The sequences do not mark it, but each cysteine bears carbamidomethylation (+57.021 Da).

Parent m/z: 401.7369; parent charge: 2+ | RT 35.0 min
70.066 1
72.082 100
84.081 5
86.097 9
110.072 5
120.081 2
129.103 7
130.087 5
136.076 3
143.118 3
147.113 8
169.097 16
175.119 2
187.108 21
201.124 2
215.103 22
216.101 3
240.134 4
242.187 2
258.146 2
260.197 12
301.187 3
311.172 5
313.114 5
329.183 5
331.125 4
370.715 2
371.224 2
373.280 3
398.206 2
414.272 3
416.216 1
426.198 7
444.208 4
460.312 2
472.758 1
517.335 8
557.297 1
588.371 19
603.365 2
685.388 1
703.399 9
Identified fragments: [(147.113, "y1 +K"), (260.197, "y2 +L"), (373.280, "y3 +L"), (460.312, "y4 +S"), (517.335, "y5 +G"), (588.371, "y6 +A"), (703.399, "y7 +D"), (215.103, "b2 +VD"), (129.103, "y1-H2O"), (130.087, "y1-NH3"), (242.187, "y2-H2O"), (685.388, "y7-H2O"), (187.108, "a2"), (258.146, "a3"), (201.124, "internal SL"), (329.183, "internal AGSL"), (331.125, "internal DAGS"), (72.082, "imm V"), (84.081, "imm K-NH3"), (86.097, "imm L/I")]
Putative peptide: VDAGSLLK
Posterior probability: 99%
Modified residues: none; Monoisotopic mass: 801.4596 Da; Intensity explained: 76%; Protein's organism: Frankia alni; Precursor neutral mass: 801.459 Da; Order not shown by the fragments: none

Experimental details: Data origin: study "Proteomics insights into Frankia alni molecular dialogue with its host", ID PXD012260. The sample originates from Frankia alni ACN14a. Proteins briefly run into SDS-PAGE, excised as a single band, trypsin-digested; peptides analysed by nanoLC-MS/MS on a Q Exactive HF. The protein sample was treated with trypsin for digestion.